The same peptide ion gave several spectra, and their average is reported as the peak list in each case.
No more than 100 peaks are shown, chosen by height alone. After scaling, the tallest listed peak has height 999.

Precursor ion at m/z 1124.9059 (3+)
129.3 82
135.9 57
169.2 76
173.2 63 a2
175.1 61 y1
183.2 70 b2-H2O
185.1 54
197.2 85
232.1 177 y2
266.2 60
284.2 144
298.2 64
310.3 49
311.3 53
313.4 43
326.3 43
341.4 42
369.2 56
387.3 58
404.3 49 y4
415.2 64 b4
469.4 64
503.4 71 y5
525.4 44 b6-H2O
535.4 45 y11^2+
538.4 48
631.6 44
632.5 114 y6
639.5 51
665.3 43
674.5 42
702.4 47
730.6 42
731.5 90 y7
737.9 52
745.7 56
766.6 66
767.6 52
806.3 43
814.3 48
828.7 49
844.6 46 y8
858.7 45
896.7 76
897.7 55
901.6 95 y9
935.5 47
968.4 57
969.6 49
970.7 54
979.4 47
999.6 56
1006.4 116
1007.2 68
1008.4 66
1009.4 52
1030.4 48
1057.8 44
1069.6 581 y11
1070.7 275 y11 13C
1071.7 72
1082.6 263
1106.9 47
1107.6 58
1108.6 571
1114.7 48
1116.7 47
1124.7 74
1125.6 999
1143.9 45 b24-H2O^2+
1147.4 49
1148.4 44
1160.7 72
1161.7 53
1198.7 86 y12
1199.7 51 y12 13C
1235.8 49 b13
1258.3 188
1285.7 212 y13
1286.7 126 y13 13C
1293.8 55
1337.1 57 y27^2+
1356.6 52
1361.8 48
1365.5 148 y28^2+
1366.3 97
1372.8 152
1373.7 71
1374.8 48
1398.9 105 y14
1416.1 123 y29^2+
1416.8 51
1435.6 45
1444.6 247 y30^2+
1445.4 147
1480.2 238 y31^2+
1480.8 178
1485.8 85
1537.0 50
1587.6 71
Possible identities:
- VTTIAGTGSAGYRDGPGLTAQLSEPAGLVEVGDGR | confident, 99%
Modifications: none
Cleavages seen: 18 of 34

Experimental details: Sample origin: Zea mays. Fragmentation: HCD. Fragment tolerance: 0.5 m/z.